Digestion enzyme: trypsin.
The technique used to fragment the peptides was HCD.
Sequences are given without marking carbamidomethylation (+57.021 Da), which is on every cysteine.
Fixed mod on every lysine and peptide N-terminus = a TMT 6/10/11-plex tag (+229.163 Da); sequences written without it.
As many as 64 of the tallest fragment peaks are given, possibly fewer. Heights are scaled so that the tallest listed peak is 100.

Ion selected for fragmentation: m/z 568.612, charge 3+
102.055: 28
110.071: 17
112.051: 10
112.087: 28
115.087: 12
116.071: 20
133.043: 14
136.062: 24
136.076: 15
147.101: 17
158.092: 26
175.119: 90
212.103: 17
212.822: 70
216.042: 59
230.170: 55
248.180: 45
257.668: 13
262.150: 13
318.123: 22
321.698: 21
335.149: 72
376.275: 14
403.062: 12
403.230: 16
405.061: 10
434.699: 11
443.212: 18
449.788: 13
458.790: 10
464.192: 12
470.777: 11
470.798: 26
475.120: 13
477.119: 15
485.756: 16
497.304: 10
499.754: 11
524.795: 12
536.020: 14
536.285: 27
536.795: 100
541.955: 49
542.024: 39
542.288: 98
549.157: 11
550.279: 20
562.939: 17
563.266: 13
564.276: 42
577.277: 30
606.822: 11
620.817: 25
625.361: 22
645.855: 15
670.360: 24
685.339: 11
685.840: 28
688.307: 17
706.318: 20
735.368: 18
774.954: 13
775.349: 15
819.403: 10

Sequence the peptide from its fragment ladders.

The neutral mass calculated from the precursor m/z 568.612 and charge 3+ is 1702.814 Da.

y series, read from the C-terminus, starting from water plus a proton (19.018):
y1 175.119: +156.101 = R
y2 335.149: +160.030 = C(+57.02)
y3 464.192: +129.043 = E
y4 577.277: +113.085 = L/I
y5 706.318: +129.041 = E
y6 819.403: +113.085 = L/I
Final y -> MH+: 884.42 = residues not identified by this step

That gives [884.42 Da]LELECR; these steps do not settle the rest. Read L as L or I.

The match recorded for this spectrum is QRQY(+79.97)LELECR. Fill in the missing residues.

(+229.16)-QRQY(+79.97) weighs 884.411, for the gap of 884.42.
Calculated mass 1702.806 Da; observed 1702.814 Da.

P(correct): 99%
Fragment assignments: y1 +R 175.119; y2 +C 335.149; y3 +E 464.192; y4 +L 577.277; y5 +E 706.318; y6 +L 819.403; b2(2+) +QR 257.668; b3(2+) +Q 321.698; b4(2+) +Y(+79.97) 443.212; b5(2+) +L 499.754; b6(2+) +E 564.276; b7(2+) +L 620.817; b8(2+) +E 685.339; y1-17 158.092; y2-17 318.123; y5-18 688.307; b2-17 497.304; b3-17 625.361; b4-17(2+) 434.699; imm. E 102.055; imm. R-17 112.087; imm. C(cam) 133.043; imm. Y 136.076; imm. Y(ph) 216.042; tag ion 230.170